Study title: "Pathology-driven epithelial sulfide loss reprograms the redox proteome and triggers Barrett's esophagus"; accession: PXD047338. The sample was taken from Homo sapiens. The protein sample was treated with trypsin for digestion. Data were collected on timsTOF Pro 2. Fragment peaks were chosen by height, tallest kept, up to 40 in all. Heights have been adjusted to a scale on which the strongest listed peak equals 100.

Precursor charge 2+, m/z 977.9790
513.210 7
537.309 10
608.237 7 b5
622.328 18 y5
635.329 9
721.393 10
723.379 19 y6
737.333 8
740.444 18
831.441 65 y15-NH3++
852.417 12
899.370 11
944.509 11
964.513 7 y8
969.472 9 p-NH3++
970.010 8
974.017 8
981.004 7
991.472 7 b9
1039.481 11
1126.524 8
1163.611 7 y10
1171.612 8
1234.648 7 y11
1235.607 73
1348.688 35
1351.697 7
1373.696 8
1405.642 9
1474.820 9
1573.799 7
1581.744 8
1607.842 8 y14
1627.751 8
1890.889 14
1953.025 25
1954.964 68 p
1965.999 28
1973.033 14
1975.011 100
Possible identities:
* EM(+15.99)AM(+15.99)LIAQALQTINYGR | fairly high, 90%
Chemical formula: C83H139N23O27S2; Share of listed intensity explained: 31%; Protein match: Inositol monophosphatase 2 (IMPA2, O14732); Residues: 268-284; Taxon: Homo sapiens